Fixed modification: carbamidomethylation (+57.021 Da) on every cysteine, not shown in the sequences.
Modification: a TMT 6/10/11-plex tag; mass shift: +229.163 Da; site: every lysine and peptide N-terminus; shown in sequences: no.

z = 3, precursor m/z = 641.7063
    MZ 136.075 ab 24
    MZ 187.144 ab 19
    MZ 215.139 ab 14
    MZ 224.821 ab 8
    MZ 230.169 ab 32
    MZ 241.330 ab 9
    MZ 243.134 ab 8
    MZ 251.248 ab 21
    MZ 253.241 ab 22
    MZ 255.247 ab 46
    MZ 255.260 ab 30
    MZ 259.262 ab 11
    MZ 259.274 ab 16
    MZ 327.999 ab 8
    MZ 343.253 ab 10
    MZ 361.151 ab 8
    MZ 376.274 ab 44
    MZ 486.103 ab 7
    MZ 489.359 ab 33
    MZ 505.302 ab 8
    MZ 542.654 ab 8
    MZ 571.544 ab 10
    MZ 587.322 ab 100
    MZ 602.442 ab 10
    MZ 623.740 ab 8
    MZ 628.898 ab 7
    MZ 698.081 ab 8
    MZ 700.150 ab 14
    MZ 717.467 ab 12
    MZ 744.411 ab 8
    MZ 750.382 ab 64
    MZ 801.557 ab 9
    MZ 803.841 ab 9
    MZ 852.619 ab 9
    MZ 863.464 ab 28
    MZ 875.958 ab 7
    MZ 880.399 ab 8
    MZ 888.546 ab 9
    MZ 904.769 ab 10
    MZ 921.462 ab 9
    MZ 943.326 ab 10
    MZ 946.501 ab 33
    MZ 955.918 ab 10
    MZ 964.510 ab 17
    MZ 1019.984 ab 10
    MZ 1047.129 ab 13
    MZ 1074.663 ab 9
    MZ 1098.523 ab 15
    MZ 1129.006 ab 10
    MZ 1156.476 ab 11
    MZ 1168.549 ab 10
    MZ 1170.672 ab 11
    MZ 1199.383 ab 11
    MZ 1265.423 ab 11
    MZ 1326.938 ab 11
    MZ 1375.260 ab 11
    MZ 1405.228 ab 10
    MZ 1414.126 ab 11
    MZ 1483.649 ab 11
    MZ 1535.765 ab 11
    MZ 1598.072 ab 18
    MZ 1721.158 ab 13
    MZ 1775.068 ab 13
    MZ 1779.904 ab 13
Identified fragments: 587.322 [b(3)]; 750.382 [b(4)]; 376.274 [y(1)]; 489.359 [y(2)]; 946.501 [b(6)-H2O]; 230.169 [tag ion]; 863.464 [b(5)]; 136.075 [Y immonium]; 964.510 [b(6)]; 717.467 [y(4)]; 602.442 [y(3)]; 343.253 [b(1)]
Proposed sequence: LEDYLTIEDLLK
Assignment confidence: almost certain
Mods: only the fixed ones
Precursor error: -2.5 ppm
Matched intensity: 40%
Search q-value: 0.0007
Observed mass: 1922.097 Da
Order not shown by the fragments: E2-D3, I7-E8

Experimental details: Species: Mytilus galloprovincialis. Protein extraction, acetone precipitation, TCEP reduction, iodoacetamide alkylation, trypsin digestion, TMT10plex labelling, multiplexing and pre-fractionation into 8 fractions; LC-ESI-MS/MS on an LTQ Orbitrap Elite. The sample: material: oocytes; multiplexed conditions: seawater control, DMSO 1.5 M, ethylene glycol 1.5 M, each cryoprotectant with flash freezing or monitored slow freezing; fraction: 5. Protein digestion was performed with trypsin. Run on LTQ Orbitrap Elite.